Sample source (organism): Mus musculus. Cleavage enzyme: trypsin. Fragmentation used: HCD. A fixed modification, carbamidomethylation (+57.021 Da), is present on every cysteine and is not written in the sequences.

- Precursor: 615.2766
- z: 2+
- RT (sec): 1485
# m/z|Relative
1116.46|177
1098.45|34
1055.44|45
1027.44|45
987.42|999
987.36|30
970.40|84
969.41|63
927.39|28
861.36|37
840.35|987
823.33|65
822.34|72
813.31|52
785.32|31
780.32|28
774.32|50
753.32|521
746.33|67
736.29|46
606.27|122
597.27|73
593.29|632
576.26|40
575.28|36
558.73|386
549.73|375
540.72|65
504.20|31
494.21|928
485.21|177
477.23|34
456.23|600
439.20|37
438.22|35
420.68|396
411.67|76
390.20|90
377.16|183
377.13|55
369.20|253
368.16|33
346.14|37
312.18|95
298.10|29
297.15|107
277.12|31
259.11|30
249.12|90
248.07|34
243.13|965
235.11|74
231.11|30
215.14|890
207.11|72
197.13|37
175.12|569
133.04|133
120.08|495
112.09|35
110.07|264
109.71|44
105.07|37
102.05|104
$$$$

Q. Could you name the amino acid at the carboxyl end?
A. R, arginine.

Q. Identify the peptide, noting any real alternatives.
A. {"LEFSCHSGHR": "near certain, 99%"}

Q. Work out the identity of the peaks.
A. 102.05 (E immonium), 110.07 (H immonium), 112.09 (R-NH3 immonium), 120.08 (F immonium), 133.04 (C(cam) immonium), 175.12 (y1), 207.11 (internal FS-CO), 215.14 (a2), 235.11 (internal FS), 243.13 (b2), 248.07 (internal SC), 249.12 (internal EF-CO), 259.11 (internal EF-H2O), 277.12 (internal EF), 297.15 (y5^2+), 298.10 (internal CH), 312.18 (y2), 368.16 (y6-H2O^2+), 369.20 (y3), 377.16 (y6^2+), 390.20 (b3), 411.67 (y7-H2O^2+), 420.68 (y7^2+), 438.22 (y4-H2O), 439.20 (y4-NH3), 456.23 (y4), 477.23 (b4), 485.21 (y8-H2O^2+), 494.21 (y8^2+), 549.73 (y9-H2O^2+), 558.73 (y9^2+), 575.28 (y5-H2O), 576.26 (y5-NH3), 593.29 (y5), 606.27 (precursor-H2O^2+), 736.29 (y6-NH3), 746.33 (a6), 753.32 (y6), 774.32 (b6), 822.34 (y7-H2O), 823.33 (y7-NH3), 840.35 (y7), 861.36 (b7), 969.41 (y8-H2O), 970.40 (y8-NH3), 987.42 (y8), 1027.44 (a9), 1055.44 (b9), 1098.45 (y9-H2O), 1116.46 (y9)

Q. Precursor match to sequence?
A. With a calculated m/z of 615.2776, the error comes to -1.7 ppm.